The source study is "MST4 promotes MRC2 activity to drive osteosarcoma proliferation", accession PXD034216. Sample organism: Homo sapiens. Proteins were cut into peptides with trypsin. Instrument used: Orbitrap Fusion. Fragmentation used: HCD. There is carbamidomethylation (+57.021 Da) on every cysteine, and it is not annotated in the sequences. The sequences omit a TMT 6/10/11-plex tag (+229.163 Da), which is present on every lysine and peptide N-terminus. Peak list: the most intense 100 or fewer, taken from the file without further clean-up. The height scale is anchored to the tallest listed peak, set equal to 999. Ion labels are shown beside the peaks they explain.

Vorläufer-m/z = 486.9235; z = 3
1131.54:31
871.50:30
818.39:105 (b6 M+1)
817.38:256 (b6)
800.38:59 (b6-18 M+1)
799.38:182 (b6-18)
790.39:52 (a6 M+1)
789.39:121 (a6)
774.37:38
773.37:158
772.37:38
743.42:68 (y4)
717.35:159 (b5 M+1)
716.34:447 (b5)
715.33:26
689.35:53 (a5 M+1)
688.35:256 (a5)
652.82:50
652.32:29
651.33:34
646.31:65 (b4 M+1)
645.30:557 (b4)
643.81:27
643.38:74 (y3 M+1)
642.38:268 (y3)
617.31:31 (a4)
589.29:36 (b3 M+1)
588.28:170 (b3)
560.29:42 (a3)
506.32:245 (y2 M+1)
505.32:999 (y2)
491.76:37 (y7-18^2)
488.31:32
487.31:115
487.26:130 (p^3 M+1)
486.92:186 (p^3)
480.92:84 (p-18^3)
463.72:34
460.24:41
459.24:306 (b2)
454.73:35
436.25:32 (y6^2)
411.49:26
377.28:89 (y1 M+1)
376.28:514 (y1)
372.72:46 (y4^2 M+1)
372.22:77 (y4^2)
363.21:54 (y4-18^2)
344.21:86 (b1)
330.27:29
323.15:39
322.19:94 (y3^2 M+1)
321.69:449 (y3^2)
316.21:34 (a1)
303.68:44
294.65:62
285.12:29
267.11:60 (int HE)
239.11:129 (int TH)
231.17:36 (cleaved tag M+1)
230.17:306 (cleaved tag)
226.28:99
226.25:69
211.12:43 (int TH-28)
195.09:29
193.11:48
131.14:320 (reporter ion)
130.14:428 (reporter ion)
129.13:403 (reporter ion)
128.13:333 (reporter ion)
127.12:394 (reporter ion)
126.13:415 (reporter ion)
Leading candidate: NDEGATHEK
Posterior probability: 99%
Alternatives: none
Modifications: only the fixed ones | Backbone bonds with an ion: 8 of 8 | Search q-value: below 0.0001 | Observed mass: 1457.749 Da | Order not shown by the fragments: none